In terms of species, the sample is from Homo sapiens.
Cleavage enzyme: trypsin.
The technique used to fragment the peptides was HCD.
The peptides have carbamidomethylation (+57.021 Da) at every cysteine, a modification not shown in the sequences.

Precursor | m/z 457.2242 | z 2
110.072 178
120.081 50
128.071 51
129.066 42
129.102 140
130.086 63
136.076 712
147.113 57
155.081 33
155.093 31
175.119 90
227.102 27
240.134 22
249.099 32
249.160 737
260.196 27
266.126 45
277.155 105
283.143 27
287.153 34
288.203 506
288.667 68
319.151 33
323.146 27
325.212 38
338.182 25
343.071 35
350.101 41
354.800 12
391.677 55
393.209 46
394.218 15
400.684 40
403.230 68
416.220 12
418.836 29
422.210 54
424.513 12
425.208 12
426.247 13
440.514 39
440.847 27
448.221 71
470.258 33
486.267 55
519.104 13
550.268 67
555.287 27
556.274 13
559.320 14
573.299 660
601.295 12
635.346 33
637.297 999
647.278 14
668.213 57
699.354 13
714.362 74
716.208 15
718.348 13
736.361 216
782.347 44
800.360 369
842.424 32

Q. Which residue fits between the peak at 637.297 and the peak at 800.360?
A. The gap equals 163.063 and corresponds to tyrosine (Y), which has a residue mass of 163.063.

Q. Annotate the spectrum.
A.
- 175.119: y1
- 288.203: y2
- 403.230: y3
- 550.268: y4
- 637.297: y5
- 319.151: y5(2+)
- 800.360: y6
- 400.684: y6(2+)
- 277.155: b2
- 486.267: y4-64
- 573.299: y5-64
- 287.153: y5-64(2+)
- 736.361: y6-64
- 782.347: y6-18
- 391.677: y6-18(2+)
- 249.160: a2
- 448.221: precursor-18(2+)
- 350.101: int SM[Oxidation]D
- 136.076: imm. Y

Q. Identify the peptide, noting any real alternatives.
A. LYSM[Oxidation]DLR
Probability correct: 99%
Next best: nothing close

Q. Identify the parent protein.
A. Chromobox protein homolog 7 (CBX7, O95931), residues 84 to 90.

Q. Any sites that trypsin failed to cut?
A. None.

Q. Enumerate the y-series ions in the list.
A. y1, y2, y3, y4, y5 and y6.

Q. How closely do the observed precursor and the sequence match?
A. The calculated m/z equals 457.2260; accordingly, the error equals -4.0 ppm.